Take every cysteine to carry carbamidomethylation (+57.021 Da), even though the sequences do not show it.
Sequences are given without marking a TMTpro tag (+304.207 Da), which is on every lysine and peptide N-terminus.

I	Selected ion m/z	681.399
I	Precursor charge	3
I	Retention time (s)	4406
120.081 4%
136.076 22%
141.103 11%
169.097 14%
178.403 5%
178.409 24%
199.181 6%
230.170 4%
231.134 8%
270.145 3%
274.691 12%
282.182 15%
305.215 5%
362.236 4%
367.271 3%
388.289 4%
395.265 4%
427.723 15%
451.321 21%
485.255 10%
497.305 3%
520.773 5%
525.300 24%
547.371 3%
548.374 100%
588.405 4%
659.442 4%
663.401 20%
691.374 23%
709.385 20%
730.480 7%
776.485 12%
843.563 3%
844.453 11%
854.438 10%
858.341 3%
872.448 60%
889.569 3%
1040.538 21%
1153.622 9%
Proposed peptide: GYPSYPALIIDPK
Match confidence: almost certain
Modified residues: only the fixed ones; Formula: C85[13C]14H154N16[15N]4O25; Calculated mass: 2041.1745 Da; Stretches of unproven order: P3-S4, P6-A7
Peak identities:
136.08 → immonium Y
141.10 → int PA-CO
169.10 → int PA
274.69 → y2++
282.18 → int PAL
305.22 → cleaved tag
362.24 → b1
395.27 → int PALI
451.32 → y1
497.31 → a2
525.30 → b2
548.37 → y2
663.40 → y3
691.37 → b4-H2O
709.39 → b4
776.49 → y4
844.45 → a5
854.44 → b5-H2O
872.45 → b5
889.57 → y5
1040.54 → b7
1153.62 → b8

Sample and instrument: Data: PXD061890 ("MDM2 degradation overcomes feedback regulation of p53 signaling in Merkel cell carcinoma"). This one is from Homo sapiens. Cleavage enzyme: trypsin. Mass spectrometer Orbitrap Fusion Lumos, fragmentation HCD.